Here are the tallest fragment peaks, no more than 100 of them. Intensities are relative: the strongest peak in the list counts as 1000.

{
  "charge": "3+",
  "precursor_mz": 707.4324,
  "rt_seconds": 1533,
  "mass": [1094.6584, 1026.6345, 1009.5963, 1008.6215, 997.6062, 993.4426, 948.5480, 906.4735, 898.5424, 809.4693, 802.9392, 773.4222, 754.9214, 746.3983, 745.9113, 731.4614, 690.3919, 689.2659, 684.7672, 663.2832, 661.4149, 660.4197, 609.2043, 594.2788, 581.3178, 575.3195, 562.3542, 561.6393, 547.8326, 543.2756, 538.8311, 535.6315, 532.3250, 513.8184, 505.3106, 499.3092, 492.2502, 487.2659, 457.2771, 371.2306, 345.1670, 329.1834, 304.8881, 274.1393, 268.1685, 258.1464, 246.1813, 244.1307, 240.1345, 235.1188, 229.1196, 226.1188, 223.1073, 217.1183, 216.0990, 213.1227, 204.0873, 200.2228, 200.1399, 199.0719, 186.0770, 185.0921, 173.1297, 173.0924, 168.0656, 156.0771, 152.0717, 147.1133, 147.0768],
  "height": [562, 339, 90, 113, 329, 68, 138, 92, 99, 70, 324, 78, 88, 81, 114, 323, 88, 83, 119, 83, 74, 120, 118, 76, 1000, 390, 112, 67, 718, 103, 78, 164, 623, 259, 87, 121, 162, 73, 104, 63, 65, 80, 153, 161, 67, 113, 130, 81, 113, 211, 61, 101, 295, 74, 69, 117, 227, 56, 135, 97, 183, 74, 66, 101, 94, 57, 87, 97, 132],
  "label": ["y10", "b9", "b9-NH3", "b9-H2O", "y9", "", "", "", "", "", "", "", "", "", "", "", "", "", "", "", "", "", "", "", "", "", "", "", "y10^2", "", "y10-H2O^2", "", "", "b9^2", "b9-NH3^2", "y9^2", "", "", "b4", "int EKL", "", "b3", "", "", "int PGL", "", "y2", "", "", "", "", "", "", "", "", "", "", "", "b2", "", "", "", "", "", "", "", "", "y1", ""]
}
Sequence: KAEKLKQSLPPGLQVKEVK
Conf.: 90%
Mods: none | Precursor mass error: +1.2 ppm | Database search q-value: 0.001 | Neutral mass: 2119.275 Da

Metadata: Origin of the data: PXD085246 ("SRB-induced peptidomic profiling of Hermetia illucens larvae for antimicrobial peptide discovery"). This sample is of Hermetia illucens origin. The sample: material: whole larvae; time: fifth-instar larvae, 24 h after challenge; treatment: untreated control; extract: 8 M urea lysate, ultrafiltration filtrate (peptides). The peptides were analyzed without enzymatic digestion. Tandem mass spectra were obtained on Q Exactive HF-X by means of HCD fragmentation.